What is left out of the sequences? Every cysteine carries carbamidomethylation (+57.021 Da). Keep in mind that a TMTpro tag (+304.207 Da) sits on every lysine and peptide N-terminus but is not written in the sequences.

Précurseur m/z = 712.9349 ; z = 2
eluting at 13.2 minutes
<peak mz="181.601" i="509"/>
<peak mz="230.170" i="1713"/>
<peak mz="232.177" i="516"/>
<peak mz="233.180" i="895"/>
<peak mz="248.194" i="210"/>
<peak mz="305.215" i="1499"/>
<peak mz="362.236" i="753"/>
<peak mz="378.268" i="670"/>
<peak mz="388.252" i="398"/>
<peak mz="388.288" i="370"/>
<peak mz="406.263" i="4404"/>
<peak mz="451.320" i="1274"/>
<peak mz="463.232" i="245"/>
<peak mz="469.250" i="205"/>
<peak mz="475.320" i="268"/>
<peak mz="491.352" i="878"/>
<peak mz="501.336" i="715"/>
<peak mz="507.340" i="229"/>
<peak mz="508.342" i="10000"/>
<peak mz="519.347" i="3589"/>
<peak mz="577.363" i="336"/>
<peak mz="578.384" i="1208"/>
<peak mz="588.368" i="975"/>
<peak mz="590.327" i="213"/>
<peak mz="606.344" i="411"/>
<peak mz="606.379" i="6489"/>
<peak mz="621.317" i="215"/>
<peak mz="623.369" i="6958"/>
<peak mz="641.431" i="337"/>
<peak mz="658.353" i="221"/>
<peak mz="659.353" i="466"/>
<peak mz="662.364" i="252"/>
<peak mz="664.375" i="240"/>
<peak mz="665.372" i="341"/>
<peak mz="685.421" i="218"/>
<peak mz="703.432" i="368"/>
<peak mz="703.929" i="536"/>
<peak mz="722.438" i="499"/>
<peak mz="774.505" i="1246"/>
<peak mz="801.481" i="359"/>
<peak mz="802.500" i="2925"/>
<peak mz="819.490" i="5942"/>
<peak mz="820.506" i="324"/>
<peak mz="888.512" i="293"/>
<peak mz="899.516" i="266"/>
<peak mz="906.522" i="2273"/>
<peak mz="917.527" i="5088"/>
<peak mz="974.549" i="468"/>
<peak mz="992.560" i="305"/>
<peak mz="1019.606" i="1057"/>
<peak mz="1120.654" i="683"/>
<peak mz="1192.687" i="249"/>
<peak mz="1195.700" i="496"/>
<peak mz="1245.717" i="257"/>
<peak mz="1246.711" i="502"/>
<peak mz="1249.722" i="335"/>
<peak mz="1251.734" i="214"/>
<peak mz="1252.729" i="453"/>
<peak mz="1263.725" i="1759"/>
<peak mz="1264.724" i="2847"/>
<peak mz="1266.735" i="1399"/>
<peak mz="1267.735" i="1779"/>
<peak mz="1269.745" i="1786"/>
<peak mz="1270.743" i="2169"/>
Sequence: TLSPVDGK
Estimated confidence: 99%
Could also be: none
Chemical formula: C51[13C]14H111N11[15N]4O19
Intensity explained: 71%
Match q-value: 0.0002
Protein: EH domain-containing protein 3 (Ehd3, Q9QXY6)
Protein positions: 454-461
Organism: Mus musculus
Residues whose order the peaks leave open: none
Fragment matches:
m/z 305.215: cleaved tag
m/z 378.268: a1
m/z 406.263: b1
m/z 451.320: y1
m/z 491.352: a2
m/z 501.336: b2-18
m/z 508.342: y2
m/z 519.347: b2
m/z 578.384: a3
m/z 588.368: b3-18
m/z 606.344: y3-17
m/z 606.379: b3
m/z 623.369: y3
m/z 685.421: b4-18
m/z 703.432: b4
m/z 703.929: p-18^2
m/z 722.438: y4
m/z 774.505: a5
m/z 801.481: y5-18
m/z 802.500: b5
m/z 819.490: y5
m/z 888.512: y6-18
m/z 899.516: b6-18
m/z 906.522: y6
m/z 917.527: b6
m/z 974.549: b7
m/z 1019.606: y7

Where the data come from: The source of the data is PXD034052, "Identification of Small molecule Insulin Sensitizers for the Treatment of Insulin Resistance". Derived from Mus musculus. Recorded for this sample: multiplex: pooled TMTpro-16plex channels of mixed experimental conditions. Enzymatic digestion was performed using trypsin. Mass spectrometer Orbitrap Eclipse, fragmentation HCD.